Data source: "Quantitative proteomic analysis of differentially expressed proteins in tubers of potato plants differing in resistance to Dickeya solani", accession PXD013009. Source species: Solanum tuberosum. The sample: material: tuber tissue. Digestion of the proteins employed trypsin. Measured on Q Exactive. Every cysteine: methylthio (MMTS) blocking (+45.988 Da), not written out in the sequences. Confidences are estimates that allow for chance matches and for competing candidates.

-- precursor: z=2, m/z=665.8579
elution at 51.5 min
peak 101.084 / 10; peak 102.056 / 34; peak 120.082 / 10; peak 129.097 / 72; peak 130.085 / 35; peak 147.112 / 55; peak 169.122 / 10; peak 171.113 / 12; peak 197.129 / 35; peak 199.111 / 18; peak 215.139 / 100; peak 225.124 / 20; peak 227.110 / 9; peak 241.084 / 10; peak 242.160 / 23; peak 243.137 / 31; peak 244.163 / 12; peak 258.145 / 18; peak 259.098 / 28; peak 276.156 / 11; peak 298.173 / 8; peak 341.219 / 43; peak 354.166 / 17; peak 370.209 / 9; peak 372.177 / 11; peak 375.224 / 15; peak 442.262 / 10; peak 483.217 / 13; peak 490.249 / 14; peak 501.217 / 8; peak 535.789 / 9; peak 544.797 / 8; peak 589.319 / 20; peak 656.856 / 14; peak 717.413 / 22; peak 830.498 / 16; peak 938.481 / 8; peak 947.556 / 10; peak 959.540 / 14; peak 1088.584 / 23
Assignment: EIEELKVDVEK (confidence 99%)
Mods: none
Mass error: -1.1 ppm
Share of listed intensity explained: 60%
Backbone bonds with an ion: 9 of 10
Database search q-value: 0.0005
Peaks accounted for:
- 215.14: a2
- 147.11: y1
- 130.09: y1-NH3
- 102.06: a1
- 243.14: b2
- 1088.58: y9
- 717.41: y6
- 589.32: y5
- 225.12: b2-H2O
- 258.15: y2-H2O
- 354.17: b3-H2O
- 830.50: y7
- 375.22: y3
- 490.25: y4
- 959.54: y8
- 656.86: p-H2O^2
- 276.16: y2
- 372.18: b3
- 535.79: y9-H2O^2
- 501.22: b4
- 544.80: y9^2
- 938.48: b8-H2O